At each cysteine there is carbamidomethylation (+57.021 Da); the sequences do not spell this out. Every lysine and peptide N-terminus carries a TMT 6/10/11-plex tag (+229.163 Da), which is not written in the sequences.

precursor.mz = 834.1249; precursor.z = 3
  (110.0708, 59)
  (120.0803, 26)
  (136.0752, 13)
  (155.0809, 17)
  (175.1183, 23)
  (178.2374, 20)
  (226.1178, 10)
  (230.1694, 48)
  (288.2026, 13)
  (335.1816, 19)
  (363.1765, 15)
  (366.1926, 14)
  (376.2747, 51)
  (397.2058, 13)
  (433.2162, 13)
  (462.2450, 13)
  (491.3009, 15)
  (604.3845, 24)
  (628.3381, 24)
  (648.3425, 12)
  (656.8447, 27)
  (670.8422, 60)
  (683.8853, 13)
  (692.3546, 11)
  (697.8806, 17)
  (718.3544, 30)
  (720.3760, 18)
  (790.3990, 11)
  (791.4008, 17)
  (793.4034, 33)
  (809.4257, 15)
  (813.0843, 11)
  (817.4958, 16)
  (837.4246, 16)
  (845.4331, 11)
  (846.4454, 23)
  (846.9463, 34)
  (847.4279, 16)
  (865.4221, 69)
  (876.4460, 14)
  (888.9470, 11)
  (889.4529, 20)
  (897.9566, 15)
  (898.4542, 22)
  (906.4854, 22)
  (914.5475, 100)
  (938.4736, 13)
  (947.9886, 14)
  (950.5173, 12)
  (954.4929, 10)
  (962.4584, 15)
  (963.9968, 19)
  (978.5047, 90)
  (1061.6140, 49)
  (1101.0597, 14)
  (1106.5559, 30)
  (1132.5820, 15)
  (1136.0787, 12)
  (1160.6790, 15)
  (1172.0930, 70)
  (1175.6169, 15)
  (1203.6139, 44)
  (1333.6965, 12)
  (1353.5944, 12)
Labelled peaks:
376.2747,y1 +K
491.3009,y2 +D
604.3845,y3 +L
817.4958,y6 +GGV
914.5475,y7 +P
1061.6140,y8 +F
1160.6790,y9 +V
718.3544,b5
865.4221,b6 +F
978.5047,b7 +L
1132.5820,b9 +PG
1203.6139,b10 +A
670.8422,b11^2+ +H
720.3760,b12^2+ +V
837.4246,a6
950.5173,a7
1175.6169,a10
155.0809,int. PG
226.1178,int. PGA
363.1765,int. PGAH
462.2450,int. PGAHV
110.0708,imm H
120.0803,imm F
230.1694,whole tag
First choice: SESQGFLPGAHVFPGGVLDK [99%]
PTMs: only the fixed ones | Error: +0.0 ppm | Share of listed intensity explained: 53% | Bond coverage: 12 of 19 | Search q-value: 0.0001 | Taxon: Felis catus | Measured neutral mass: 2499.353 Da | Order not fixed by the main ion series: S1-G5, P8-G9, G15-V17

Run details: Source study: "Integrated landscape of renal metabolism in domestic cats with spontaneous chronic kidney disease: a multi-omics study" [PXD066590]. The sample was obtained from Felis catus. Recorded for this sample: material: kidney medulla. Proteins were subjected to digestion with trypsin. The mass spectrometer was Orbitrap Fusion Lumos.